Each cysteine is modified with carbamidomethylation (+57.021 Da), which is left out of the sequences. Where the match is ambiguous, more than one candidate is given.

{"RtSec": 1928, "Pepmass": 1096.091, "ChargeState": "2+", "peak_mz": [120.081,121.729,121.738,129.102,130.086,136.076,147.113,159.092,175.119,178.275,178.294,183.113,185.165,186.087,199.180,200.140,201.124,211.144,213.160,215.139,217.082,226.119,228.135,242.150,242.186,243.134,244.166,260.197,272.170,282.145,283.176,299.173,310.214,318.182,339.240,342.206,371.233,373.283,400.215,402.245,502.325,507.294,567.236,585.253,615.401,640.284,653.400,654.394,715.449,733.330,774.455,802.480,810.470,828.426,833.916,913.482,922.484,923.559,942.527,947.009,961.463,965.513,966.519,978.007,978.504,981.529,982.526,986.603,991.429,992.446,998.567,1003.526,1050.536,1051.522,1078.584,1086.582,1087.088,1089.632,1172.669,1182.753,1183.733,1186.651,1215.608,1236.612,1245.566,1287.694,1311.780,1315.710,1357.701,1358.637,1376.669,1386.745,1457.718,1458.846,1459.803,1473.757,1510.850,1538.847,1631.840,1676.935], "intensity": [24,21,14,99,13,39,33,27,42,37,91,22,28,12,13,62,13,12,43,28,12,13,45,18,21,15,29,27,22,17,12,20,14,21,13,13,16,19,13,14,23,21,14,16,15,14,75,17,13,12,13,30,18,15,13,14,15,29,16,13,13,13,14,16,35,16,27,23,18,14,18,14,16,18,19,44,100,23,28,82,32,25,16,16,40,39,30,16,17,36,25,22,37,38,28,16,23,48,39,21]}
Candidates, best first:
1. QVATDSMFEPLKQTIELLK (99%)
Formula: C98H163N23O31S; Calculated monoisotopic mass: 2190.1606 Da; Bond coverage: 12 of 18; Protein: Dynein axonemal heavy chain 17 (Dnah17, Q69Z23); Organism: Mus musculus; Observed mass: 2190.167 Da
Identified fragments: 120.081 imm. F, 129.102 y(1)-H2O, 130.086 y(1)-NH3, 147.113 y(1), 200.140 a(2), 228.135 b(2), 242.186 y(2)-H2O, 260.197 y(2), 282.145 b(3)-NH3, 299.173 b(3), 339.240 internal-PLK, 373.283 y(3), 400.215 b(4), 502.325 y(4), 585.253 b(6)-NH3, 615.401 y(5), 947.009 y(16)++, 982.526 y(17)++, 991.429 b(9)-H2O, 1087.088 precursor-H2O++, 1182.753 y(10), 1311.780 y(11), 1457.718 b(13)-H2O, 1458.846 y(12), 1676.935 y(14)

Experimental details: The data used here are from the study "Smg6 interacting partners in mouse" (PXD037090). Biological source: Mus musculus. Protease used: trypsin. Setup: LTQ Orbitrap Elite, HCD.